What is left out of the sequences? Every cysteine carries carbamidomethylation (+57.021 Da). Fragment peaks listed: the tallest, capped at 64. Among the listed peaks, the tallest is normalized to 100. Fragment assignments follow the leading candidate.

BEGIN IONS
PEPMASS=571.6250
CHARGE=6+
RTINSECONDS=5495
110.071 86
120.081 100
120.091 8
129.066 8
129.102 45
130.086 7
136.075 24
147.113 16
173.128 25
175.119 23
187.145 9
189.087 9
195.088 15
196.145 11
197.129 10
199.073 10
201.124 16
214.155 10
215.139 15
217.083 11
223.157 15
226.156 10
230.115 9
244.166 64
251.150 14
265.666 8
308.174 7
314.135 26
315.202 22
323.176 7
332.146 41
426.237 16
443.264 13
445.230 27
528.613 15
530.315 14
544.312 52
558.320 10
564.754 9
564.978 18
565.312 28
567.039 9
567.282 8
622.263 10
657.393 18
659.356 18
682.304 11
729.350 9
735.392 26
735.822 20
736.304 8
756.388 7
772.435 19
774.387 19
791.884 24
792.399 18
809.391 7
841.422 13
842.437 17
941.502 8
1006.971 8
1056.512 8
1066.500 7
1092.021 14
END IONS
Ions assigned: 147.113 y1, 244.166 y2, 315.202 y3, 443.264 y4, 544.312 y5, 657.393 y6, 195.088 b2, 332.146 b3, 445.230 b4, 558.320 b5, 323.176 b6²⁺, 774.387 b7, 791.884 b14²⁺, 841.422 b15²⁺, 1006.971 b18²⁺, 1056.512 b19²⁺, 1092.021 b20²⁺, 129.102 y1-H2O, 130.086 y1-NH3, 226.156 y2-H2O, 426.237 y4-NH3, 314.135 b3-H2O, 756.388 b7-H2O, 173.128 int(LS-CO), 187.145 int(TL-CO), 189.087 int(SE-CO), 197.129 int(TL-H2O), 199.073 int(SE-H2O), 201.124 int(LS), 215.139 int(TL), 217.083 int(SE), 223.157 int(HI-CO), 230.115 int(TQ), 251.150 int(HI), 308.174 int(VAH), 110.071 imm. H, 120.081 imm. F
Peptide call: GHHILSETELHVNDVDTDVAHISFTLTQAPK, 99%
Monoisotopic mass: 3423.7059 Da; Matched intensity: 69%; Bond coverage: 17 of 30; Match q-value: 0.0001; Organism: Homo sapiens; Precursor neutral mass: 3423.706 Da; Residues the ladder does not order: G1-H2, T8-D14, D16-D18, H21-T25

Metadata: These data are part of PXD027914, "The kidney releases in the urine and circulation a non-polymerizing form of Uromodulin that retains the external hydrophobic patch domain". Source organism: Homo sapiens. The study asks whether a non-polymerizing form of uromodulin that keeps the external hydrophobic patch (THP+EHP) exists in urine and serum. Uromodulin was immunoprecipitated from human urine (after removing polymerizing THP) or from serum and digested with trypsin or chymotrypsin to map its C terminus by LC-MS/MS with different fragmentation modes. The sample: material: urine; method: Orbitrap Exploris 480, FAIMS 3 compensation voltages, 180 min gradient. Digestion protease: trypsin. Which fragmentation method? HCD.